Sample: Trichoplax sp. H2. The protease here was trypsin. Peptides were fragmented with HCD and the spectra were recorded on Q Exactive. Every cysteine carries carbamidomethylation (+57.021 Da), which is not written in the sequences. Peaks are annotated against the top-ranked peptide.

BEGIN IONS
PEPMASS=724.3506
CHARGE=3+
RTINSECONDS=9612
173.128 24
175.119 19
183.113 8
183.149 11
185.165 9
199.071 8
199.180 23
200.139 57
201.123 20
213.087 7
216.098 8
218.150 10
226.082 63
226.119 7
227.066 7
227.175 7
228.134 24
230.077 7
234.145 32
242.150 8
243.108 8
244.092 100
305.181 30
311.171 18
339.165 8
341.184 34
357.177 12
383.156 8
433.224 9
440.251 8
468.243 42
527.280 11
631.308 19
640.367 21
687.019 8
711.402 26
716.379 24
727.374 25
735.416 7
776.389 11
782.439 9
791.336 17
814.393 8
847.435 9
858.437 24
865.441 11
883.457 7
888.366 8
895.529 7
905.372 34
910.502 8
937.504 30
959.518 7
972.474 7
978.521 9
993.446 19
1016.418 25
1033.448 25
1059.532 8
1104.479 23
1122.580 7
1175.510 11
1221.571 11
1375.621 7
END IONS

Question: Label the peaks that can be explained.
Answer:
234.15	y2 +SK
305.18	y3 +A
468.24	y4 +Y
631.31	y5 +Y
791.34	y6 +C
905.37	y7 +N
1033.45	y8 +Q
1104.48	y9 +A
1175.51	y10 +A
1375.62	y12 +SI
244.09	b2 +EN
357.18	b3 +L
883.46	b8
888.37	y7-NH3
1016.42	y8-NH3
226.08	b2-H2O
227.07	b2-NH3
339.17	b3-H2O
865.44	b8-H2O
433.22	b8-H2O++
978.52	b9-H2O
216.10	a2
173.13	int. SI-CO
183.11	int. SI-H2O
200.14	int. NL-CO
201.12	int. SI
213.09	int. PD
228.13	int. NL
243.11	int. QN
341.18	int. PDK
440.25	int. PDKV
527.28	int. PDKVS
640.37	int. PDKVSI

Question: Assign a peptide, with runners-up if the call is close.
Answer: ENLPDKVSIAAQNCYYASK
Certainty: 0.99